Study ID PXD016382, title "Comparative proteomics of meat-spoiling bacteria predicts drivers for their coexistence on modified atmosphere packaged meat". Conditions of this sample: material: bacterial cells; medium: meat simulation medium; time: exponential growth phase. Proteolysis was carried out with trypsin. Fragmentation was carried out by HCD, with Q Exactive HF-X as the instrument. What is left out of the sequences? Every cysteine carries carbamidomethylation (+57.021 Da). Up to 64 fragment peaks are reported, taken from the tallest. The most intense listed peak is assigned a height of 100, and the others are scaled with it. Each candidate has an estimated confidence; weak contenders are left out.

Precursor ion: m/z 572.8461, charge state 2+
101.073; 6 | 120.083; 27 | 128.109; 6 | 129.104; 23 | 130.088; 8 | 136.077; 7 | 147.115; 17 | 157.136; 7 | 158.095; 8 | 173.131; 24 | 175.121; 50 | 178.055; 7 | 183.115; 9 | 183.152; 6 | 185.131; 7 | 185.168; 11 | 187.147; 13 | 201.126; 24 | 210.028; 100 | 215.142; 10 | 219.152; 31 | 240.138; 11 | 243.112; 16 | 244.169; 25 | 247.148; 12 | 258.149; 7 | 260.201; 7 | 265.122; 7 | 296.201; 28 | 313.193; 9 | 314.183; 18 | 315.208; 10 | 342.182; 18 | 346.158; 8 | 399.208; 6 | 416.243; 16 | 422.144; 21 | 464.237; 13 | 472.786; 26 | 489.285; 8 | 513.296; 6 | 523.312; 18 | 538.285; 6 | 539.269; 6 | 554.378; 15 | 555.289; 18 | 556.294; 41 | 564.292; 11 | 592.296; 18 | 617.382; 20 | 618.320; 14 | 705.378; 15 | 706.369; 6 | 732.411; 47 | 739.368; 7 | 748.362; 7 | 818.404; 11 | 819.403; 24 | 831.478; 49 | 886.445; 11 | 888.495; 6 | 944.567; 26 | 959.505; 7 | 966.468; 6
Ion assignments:
mz,ion
175.121,y1
617.382,y5
732.411,y6
831.478,y7
416.243,y7++
944.567,y8
472.786,y8++
523.312,y9++
201.126,b2
158.095,y1-NH3
183.115,b2-H2O
296.201,b3-H2O
173.131,a2
Suggested sequence: VTIVDSLNKR
Posterior probability: 99%
Not ruled out: none found
Modifications: none | Mass error: +14.4 ppm | Matched intensity: 33% | Backbone bonds with an ion: 6 of 9 | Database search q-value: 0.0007 | Measured neutral mass: 1143.678 Da | Stretches of unproven order: S6-K9